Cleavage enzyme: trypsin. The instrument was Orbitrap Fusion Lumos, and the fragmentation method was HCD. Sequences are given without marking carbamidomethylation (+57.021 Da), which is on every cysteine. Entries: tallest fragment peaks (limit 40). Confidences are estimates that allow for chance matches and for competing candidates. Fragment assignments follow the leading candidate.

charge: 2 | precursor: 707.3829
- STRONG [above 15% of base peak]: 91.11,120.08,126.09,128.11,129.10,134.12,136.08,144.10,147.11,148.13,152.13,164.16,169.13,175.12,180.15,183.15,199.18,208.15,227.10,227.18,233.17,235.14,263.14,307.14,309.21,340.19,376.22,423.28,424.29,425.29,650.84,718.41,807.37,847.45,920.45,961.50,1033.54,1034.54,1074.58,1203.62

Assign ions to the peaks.
175.12: y1; 183.15: a2; 340.19: b3; 650.84: y11 2+; 718.41: y6; 847.45: y7; 961.50: y8; 1074.58: y9; 1203.62: y10

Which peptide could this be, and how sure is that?
1. LPEINESIEITR (confidence 0.99)